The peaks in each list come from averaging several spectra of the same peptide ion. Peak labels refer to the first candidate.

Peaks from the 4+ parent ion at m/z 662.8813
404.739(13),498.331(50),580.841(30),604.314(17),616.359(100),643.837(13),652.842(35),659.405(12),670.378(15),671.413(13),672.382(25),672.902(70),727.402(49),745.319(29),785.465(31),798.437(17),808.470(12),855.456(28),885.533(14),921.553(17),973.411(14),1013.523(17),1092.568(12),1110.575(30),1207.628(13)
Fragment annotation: {"498.331": "y4", "670.378": "y6", "727.402": "y7", "798.437": "y8", "855.456": "y9", "1013.523": "y11", "1110.575": "y12", "1207.628": "y13", "604.314": "y13²⁺", "652.842": "y14²⁺", "671.413": "b6", "808.470": "b7", "404.739": "b7²⁺", "921.553": "b8", "580.841": "b11²⁺", "616.359": "b12²⁺", "672.902": "b13²⁺", "1092.568": "y12-H2O", "643.837": "y14-H2O²⁺"}
Call: PHLPLLHLPAAALPPPGTGAGGDPLLR - 99%
Modified residues: none; Elemental formula: C123H198N34O31; Explained intensity: 81%; Order not fixed by the main ion series: P1-L6, P9-A11, G17-T18, G22-D23, P24-R27

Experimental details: The biological material was derived from Zea mays. Note that fragmentation was by CID.